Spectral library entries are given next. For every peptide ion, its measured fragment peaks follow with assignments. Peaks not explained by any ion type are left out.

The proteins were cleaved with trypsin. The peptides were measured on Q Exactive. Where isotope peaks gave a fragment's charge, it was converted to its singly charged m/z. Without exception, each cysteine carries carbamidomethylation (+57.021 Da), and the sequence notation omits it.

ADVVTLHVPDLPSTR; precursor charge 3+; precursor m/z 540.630
110.071 40 imm H
158.092 5 y1-NH3
159.077 16 a2
175.118 8 y1
187.071 20 b2
230.629 10 y4++
258.142 7 a3
286.138 13 b3
350.219 7 int(LHV)
352.197 31 int(TLH)
363.196 6 y3
443.223 6 y4-NH3
451.263 22 int(VTLH)
460.250 30 y4
573.335 68 y5
785.413 100 y7
884.483 18 y8
Conf.: 0.99

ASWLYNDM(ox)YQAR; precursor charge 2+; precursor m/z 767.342
101.071 3 imm Q
136.075 25 imm Y
158.093 3 y1-NH3
159.077 2 b2
159.091 100 imm W
175.118 11 y1
246.123 4 int(SW-CO)
246.154 5 y2
256.108 3 int(SW-H2O)
272.174 12 int(WL-CO)
274.117 7 int(SW)
300.166 5 int(WL)
327.143 43 b3-H2O
345.154 11 b3
374.212 4 y3
440.227 2 b4-H2O
458.241 3 b4
537.273 9 y4
620.310 10 y5-CH4SO
684.308 4 y5
735.337 8 b6
799.332 5 y6
849.379 16 y7-CH4SO
913.374 13 y7
1012.442 33 y8-CH4SO
1076.439 20 y8
1125.525 11 y9-CH4SO
1189.511 3 y9
Conf.: 0.99

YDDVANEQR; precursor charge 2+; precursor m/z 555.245
102.055 2 imm E
136.075 100 imm Y
157.108 3 y1-H2O
158.092 3 y1-NH3
171.112 2 int(VA)
175.118 15 y1
187.107 20 int(DV-CO)
215.102 4 int(DV)
251.100 18 a2
258.108 3 int(EQ)
279.095 16 b2
286.146 5 y2-NH3
303.175 18 y2
330.127 2 int(DDV)
394.122 24 b3
432.218 4 y3
465.196 4 y8-NH3++
546.256 10 y4
617.295 48 y5
716.364 17 y6
831.389 28 y7
946.414 14 y8
Conf.: 0.99

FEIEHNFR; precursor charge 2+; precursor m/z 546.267
102.055 8 imm E
110.071 17 imm H
112.087 2 imm R-NH3
120.080 100 imm F
158.092 1 y1-NH3
175.118 14 y1
215.138 13 int(EI-CO)
243.133 4 int(EI)
249.098 4 int(EH-H2O)
249.122 56 a2
252.108 6 int(HN)
267.107 3 int(EH)
277.117 53 b2
322.185 8 y2
351.668 4 y5++
380.189 2 int(IEH)
390.202 3 b3
419.201 4 y3-NH3
436.228 20 y3
556.259 2 y4-NH3
573.286 71 y4
684.318 11 y5-H2O
702.327 51 y5
798.378 2 y6-NH3
815.411 60 y6
926.444 15 y7-H2O
944.449 12 y7
1091.521 9 precursor
Conf.: 0.99

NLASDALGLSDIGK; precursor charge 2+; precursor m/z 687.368
129.102 21 y1-H2O
130.086 10 y1-NH3
147.112 18 y1
200.139 100 a2
204.133 17 y2
211.108 13 b2-NH3
228.133 62 b2
242.150 5 int(ALG)
274.103 6 int(ASD)
282.143 8 b3-NH3
299.171 20 b3
317.216 8 y3
373.170 6 int(GLSD)
432.243 6 y4
486.252 5 y10-NH3++
519.275 10 y5
689.382 26 y7
802.455 10 y8
873.494 8 y9
1075.553 19 y11
1146.594 16 y12
Conf.: 0.99